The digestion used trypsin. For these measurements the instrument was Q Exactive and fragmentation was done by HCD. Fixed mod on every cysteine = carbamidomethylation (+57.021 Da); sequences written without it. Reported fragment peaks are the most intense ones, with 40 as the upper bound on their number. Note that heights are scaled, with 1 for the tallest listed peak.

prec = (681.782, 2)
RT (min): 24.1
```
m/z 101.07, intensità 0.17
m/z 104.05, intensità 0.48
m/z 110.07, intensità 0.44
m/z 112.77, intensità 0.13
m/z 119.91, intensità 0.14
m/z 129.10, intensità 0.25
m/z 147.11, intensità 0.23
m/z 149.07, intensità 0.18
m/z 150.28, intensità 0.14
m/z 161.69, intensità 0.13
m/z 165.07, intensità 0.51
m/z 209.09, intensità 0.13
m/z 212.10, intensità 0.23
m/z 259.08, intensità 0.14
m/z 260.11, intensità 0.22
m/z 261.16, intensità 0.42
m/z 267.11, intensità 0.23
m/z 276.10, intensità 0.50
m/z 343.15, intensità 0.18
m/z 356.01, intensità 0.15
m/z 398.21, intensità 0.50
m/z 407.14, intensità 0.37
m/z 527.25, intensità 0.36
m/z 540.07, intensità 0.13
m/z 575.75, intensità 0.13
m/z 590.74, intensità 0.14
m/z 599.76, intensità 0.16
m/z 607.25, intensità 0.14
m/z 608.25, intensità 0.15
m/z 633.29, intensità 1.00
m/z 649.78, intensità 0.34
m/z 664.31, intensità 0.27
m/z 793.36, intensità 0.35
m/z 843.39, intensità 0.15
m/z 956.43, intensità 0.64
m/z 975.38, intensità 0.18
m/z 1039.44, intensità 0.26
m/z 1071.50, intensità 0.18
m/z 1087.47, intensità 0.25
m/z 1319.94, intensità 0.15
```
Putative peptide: M(ox)QMYEHEHNK
Probability correct: 99%
Molecular formula: C56H83N17O19S2 | Monoisotopic mass: 1361.5493 Da | Explained intensity: 59% | Bond coverage: 7 of 9 | Neutral mass: 1361.549 Da | Order taken from the database: M1-Q2, E5-H6
Ion assignments: 101.07 Q immonium, 104.05 M immonium, 110.07 H immonium, 129.10 y1-H2O, 147.11 y1, 212.10 b2-CH4SO, 259.08 b2-NH3, 260.11 int QM, 261.16 y2, 267.11 int EH, 276.10 b2, 343.15 b3-CH4SO, 398.21 y3, 407.14 b3, 527.25 y4, 599.76 y9-NH3 2+, 649.78 precursor-CH4SO 2+, 793.36 y6, 956.43 y7, 1087.47 y8